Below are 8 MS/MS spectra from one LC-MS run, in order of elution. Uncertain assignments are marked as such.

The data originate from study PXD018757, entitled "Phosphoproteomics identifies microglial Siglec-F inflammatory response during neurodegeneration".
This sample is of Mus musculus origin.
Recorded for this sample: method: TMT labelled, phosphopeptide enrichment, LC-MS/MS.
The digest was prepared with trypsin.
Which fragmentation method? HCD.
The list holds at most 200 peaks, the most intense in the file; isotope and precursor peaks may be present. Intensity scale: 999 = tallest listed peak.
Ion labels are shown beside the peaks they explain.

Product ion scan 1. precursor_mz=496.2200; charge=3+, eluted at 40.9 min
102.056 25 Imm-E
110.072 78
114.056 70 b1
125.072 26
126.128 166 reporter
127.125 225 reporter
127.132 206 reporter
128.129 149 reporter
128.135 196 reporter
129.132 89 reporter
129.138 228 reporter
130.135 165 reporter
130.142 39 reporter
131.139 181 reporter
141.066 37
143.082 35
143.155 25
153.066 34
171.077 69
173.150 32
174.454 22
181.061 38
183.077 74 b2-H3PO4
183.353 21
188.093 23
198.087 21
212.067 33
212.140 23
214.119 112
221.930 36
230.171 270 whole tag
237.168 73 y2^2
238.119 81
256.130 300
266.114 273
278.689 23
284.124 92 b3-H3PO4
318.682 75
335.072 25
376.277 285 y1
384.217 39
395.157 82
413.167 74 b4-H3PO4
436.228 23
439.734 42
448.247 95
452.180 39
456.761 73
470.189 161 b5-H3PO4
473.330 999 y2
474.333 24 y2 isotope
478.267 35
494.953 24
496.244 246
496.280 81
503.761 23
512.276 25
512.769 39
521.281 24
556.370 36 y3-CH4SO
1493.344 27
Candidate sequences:
#1 [Acetyl]-AS[Phospho]TEGANNM[Oxidation]PK[TMT6plex] | more likely than not, 80%
#2 [Acetyl]-AST[Phospho]EGANNM[Oxidation]PK[TMT6plex] | less likely, 20%
Too few site-determining ions to place the modification firmly.

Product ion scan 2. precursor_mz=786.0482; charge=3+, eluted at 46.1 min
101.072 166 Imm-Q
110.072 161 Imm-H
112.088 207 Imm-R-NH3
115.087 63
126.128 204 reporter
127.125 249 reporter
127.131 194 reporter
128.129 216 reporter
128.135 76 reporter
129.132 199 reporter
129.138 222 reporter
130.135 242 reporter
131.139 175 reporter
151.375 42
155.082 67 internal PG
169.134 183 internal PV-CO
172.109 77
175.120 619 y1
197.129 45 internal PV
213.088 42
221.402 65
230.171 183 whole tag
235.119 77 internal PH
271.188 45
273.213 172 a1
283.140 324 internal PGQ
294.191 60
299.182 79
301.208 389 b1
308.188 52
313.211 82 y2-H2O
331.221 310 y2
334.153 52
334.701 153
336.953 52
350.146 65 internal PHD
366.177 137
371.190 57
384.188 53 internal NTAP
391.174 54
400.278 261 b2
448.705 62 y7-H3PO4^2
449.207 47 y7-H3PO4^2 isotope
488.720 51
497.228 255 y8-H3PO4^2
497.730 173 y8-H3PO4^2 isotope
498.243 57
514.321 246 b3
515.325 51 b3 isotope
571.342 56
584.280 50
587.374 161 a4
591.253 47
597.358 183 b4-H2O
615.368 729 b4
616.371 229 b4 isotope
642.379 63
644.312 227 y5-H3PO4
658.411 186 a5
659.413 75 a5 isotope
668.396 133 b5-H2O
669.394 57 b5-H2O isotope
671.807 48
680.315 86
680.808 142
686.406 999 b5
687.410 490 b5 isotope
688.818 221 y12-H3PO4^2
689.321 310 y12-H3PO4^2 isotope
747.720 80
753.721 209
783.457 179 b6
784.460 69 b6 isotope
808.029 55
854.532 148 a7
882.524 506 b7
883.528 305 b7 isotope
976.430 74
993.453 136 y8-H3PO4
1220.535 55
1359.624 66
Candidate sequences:
#1 [TMT6plex]-AVNTAPVPGQTPHDES[Phospho]DRR | almost certain, 99%

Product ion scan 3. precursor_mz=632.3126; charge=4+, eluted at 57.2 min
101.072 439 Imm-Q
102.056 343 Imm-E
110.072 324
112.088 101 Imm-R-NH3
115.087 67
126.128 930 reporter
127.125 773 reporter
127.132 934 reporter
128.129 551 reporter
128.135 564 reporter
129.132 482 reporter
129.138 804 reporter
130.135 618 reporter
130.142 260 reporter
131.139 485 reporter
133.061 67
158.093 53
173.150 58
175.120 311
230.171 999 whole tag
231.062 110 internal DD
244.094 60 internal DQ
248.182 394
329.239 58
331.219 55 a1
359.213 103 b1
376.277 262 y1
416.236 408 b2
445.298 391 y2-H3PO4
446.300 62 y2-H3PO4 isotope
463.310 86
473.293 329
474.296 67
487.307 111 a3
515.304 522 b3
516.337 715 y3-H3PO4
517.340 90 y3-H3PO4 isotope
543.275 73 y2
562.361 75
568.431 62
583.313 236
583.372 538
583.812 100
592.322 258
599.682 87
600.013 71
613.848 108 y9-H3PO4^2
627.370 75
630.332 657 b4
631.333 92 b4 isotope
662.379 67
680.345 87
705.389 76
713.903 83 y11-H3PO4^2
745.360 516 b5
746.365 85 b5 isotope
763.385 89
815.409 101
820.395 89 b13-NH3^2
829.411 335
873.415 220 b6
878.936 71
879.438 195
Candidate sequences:
#1 [TMT6plex]-EGVDDQESLRPSNQQAS[Phospho]K[TMT6plex] | almost certain, 99%

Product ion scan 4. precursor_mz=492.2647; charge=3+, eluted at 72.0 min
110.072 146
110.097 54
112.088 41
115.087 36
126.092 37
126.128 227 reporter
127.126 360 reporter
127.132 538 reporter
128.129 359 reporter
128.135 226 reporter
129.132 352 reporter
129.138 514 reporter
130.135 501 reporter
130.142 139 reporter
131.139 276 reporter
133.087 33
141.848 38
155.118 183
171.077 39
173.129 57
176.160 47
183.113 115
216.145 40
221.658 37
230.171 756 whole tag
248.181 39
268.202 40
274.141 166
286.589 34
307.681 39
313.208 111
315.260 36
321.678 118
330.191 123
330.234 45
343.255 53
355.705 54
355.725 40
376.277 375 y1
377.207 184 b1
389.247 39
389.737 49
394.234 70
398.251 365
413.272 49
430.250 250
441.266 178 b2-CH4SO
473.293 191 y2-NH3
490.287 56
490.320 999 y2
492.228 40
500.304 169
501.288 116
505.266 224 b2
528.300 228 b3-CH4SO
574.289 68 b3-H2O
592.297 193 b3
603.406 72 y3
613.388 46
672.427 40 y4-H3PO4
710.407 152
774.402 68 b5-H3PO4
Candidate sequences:
#1 [TMT6plex]-M[Oxidation]QSLS[Phospho]LNK[TMT6plex] | highly likely, 95%

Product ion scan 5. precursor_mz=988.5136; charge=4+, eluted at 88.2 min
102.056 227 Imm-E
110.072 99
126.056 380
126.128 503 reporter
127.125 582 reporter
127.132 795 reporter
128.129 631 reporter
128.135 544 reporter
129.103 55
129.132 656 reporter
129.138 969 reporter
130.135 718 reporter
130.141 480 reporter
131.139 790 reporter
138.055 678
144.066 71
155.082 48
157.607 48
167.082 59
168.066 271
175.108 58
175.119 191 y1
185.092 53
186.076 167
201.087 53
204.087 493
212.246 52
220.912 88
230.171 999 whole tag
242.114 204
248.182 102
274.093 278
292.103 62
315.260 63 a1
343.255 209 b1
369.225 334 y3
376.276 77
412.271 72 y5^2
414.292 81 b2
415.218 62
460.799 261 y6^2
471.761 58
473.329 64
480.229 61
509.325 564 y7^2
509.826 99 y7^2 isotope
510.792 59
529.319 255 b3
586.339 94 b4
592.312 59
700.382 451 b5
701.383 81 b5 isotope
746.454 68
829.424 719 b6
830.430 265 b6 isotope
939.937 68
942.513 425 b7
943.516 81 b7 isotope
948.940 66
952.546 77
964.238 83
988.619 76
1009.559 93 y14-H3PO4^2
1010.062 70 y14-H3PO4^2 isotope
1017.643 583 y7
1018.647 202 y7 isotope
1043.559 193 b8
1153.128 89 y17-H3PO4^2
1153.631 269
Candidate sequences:
#1 [TMT6plex]-IADGNEITTGTM[Oxidation]VSSIDSEK[TMT6plex]QDS[Phospho]PPPK[TMT6plex]PPR | more likely than not, 65%
#2 [TMT6plex]-IADGNEITTGTM[Oxidation]VSSIDS[Phospho]EK[TMT6plex]QDSPPPK[TMT6plex]PPR | less likely, 20%
Too few site-determining ions to place the modification firmly.

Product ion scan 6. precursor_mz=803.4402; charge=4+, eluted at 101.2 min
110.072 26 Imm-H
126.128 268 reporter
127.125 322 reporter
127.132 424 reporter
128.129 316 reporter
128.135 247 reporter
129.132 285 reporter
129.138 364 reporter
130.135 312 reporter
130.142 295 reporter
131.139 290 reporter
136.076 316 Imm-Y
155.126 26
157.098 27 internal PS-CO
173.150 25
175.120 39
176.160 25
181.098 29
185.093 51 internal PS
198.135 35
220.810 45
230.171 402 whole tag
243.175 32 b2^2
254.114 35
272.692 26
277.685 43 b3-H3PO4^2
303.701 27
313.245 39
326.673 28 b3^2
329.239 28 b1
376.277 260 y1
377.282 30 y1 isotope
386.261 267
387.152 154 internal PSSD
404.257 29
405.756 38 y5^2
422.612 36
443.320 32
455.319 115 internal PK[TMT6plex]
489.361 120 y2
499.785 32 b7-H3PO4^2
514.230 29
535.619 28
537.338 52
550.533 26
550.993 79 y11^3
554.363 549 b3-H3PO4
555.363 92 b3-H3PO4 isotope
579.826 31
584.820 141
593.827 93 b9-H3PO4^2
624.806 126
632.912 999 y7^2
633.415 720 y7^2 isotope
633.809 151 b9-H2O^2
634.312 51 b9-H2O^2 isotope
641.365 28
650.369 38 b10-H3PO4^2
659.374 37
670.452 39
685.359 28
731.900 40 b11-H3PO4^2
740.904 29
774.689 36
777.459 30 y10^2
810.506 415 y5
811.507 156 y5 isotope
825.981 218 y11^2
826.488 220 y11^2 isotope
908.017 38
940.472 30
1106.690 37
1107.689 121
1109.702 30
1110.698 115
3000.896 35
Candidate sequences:
#1 [TMT6plex]-VRS[Phospho]PPSYSTLYPSSDPK[TMT6plex]PSHLK[TMT6plex] | almost certain, 99%

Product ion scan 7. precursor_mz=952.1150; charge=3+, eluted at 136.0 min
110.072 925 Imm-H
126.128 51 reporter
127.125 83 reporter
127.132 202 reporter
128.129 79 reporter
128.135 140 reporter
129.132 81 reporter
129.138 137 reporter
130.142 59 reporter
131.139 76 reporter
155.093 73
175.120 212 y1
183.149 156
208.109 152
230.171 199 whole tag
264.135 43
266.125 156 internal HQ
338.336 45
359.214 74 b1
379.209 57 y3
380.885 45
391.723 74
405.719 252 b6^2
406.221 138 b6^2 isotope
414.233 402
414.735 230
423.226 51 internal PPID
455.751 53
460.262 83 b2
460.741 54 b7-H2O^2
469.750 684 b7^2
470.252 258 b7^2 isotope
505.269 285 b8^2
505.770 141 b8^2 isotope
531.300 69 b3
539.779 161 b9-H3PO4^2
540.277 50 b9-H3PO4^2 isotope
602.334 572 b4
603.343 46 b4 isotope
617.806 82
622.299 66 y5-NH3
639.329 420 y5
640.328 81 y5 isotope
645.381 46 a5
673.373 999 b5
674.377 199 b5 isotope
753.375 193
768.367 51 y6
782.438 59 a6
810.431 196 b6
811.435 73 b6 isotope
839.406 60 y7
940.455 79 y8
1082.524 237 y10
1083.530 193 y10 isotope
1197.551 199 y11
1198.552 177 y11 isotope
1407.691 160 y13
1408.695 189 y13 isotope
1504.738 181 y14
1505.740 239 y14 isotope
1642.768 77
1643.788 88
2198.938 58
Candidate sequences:
#1 [TMT6plex]-ETAAAHQAS[Phospho]SSPPIDAATAEPYGFR | about even, 60%
#2 [TMT6plex]-ETAAAHQASSS[Phospho]PPIDAATAEPYGFR | less likely, 35%
#3 [TMT6plex]-ETAAAHQASS[Phospho]SPPIDAATAEPYGFR | less likely, 5%
Too few site-determining ions to place the modification firmly.

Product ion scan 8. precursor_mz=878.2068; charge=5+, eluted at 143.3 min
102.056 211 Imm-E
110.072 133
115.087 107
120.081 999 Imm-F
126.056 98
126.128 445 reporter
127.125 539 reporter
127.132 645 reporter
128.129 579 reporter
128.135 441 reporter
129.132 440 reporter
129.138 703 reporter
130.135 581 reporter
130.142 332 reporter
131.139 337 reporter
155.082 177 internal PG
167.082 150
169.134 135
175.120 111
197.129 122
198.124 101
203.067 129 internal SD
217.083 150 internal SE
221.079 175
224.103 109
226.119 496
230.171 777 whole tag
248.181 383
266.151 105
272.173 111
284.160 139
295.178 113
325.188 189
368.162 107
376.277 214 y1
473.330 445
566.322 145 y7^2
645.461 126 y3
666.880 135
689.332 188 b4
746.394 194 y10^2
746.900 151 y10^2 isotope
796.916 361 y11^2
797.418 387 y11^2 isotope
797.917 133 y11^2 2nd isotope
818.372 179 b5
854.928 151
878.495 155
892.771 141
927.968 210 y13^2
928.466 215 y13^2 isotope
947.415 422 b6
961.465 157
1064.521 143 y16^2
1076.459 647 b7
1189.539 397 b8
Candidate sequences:
#1 [TMT6plex]-SQEDEEEISTS[Phospho]PGVSEFVSDAFDTC[Carbamidomethyl]SLNQEDLRK[TMT6plex] | about even, 60%
#2 [TMT6plex]-SQEDEEEISTSPGVS[Phospho]EFVSDAFDTC[Carbamidomethyl]SLNQEDLRK[TMT6plex] | less likely, 10%
#3 [TMT6plex]-SQEDEEEIST[Phospho]SPGVSEFVSDAFDTC[Carbamidomethyl]SLNQEDLRK[TMT6plex] | less likely, 5%
#4 [TMT6plex]-SQEDEEEIS[Phospho]TSPGVSEFVSDAFDTC[Carbamidomethyl]SLNQEDLRK[TMT6plex] | less likely, 5%
Too few site-determining ions to place the modification firmly.